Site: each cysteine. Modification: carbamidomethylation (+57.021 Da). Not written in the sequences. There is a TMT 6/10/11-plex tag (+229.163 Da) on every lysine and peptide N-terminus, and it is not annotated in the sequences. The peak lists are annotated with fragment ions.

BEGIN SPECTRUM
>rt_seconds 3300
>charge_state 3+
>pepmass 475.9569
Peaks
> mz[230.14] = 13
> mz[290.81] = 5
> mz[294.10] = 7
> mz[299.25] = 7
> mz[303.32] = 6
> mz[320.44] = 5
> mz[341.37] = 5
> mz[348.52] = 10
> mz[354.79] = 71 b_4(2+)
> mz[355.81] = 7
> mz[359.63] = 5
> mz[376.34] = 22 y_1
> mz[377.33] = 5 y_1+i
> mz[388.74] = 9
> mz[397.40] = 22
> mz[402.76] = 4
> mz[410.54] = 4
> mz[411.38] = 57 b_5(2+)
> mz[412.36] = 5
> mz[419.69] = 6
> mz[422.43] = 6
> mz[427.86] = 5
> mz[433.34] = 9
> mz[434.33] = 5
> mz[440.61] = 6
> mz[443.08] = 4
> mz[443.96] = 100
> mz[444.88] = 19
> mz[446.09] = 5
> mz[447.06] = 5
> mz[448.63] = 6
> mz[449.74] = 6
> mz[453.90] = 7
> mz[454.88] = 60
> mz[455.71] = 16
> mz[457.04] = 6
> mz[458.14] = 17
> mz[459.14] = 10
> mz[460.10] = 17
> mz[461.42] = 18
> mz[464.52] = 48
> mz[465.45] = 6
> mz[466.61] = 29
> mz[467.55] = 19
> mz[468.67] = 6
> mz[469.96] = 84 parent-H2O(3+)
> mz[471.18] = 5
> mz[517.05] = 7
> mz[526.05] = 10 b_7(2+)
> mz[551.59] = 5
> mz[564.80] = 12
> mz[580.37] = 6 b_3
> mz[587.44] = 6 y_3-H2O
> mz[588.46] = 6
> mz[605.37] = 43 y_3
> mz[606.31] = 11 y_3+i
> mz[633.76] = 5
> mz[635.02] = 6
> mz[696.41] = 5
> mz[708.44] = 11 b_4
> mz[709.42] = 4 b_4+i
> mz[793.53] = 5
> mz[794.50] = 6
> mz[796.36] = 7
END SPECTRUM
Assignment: HVNQLQTK [highly likely, 90%]
Precursor mass error: -1.2 ppm | Intensity explained: 35% | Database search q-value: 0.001 | Neutral mass: 1424.849 Da

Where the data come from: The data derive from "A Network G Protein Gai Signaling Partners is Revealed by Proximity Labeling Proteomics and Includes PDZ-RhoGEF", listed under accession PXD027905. Species sampled: Homo sapiens. enzyme=trypsin. Mass spectrometer Orbitrap Fusion, fragmentation CID. Fragment m/z values are accurate only to about 0.5.